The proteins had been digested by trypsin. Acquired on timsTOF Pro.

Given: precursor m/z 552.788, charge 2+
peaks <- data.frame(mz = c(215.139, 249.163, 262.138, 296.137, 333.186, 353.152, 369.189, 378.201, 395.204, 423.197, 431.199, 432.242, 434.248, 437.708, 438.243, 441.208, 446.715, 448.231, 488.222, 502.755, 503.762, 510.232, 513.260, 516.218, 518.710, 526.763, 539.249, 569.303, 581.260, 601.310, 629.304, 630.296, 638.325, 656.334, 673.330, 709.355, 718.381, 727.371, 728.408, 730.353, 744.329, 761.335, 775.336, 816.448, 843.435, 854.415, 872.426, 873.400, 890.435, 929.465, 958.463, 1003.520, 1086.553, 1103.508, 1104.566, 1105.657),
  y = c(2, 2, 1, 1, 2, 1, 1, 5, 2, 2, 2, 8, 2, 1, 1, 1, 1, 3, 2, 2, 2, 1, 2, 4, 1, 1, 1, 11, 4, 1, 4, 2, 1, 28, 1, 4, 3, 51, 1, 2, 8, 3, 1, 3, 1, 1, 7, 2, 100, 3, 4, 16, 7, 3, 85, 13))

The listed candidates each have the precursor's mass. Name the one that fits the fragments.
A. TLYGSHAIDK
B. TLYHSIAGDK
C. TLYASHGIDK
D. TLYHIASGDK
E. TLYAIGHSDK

Answer: C

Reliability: 99%
Interpreted peaks:
262.138 → y2 +DK
432.242 → y4 +GI
569.303 → y5 +H
656.334 → y6 +S
727.371 → y7 +A
890.435 → y8 +Y
1003.520 → y9 +L
215.139 → b2 +TL
378.201 → b3 +Y
673.330 → b6 +ASH
730.353 → b7 +G
843.435 → b8 +I
958.463 → b9 +D
638.325 → y6-H2O
709.355 → y7-H2O
872.426 → y8-H2O
1104.566 → parent
296.137 → ASH internal
395.204 → SHGI internal
423.197 → HGID internal